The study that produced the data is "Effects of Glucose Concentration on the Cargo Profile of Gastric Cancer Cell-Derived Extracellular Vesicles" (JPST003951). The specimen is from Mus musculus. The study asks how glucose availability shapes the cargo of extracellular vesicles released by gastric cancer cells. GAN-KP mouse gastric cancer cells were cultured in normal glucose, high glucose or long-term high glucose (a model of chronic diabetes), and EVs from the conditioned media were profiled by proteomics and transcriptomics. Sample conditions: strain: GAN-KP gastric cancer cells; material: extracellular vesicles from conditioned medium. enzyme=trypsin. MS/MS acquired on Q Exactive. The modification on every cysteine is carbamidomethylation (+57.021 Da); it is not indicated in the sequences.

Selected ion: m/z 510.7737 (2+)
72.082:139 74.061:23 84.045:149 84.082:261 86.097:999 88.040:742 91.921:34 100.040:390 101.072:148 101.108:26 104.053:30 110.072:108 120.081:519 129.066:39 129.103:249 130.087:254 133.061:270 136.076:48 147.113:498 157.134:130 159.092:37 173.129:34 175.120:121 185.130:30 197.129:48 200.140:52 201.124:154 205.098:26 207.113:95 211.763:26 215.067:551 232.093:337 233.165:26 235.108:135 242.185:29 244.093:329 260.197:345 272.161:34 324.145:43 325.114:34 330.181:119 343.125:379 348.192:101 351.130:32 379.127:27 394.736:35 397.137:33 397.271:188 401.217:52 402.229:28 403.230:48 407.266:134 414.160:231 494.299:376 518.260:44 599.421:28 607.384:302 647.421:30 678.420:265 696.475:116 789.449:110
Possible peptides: {"(ac)-GDQALSFLK": "99%"}
Mods: acetylation on the N-terminus | Formula: C46H73N11O15 | Calculated mass: 1019.5288 Da | Mass error: +4.0 ppm | Matched intensity: 80% | Bonds covered: 8 of 8 | Observed mass: 1019.533 Da
Peak annotations: {"y1": 147.11, "y2": 260.20, "y3": 407.27, "y4": 494.30, "y5": 607.38, "y6": 678.42, "b1": 100.04, "b2": 215.07, "b3": 343.13, "b4": 414.16, "y1-H2O": 129.10, "y1-NH3": 130.09, "y2-H2O": 242.19, "y7-NH3": 789.45, "y7-H2O++": 394.74, "b3-H2O": 325.11, "b4-NH3": 397.14, "internal-AL-CO": 157.13, "internal-LS-CO": 173.13, "internal-AL": 185.13, "internal-LS": 201.12, "internal-SF-CO": 207.11, "internal-SF": 235.11, "internal-DQ": 244.09, "internal-ALS": 272.16, "internal-LSF-H2O": 330.18, "internal-LSF": 348.19, "imm. Q-NH3": 84.05, "imm. K-NH3": 84.08, "imm. L/I": 86.10, "imm. D": 88.04, "imm. Q": 101.07, "imm. K": 101.11, "imm. F": 120.08}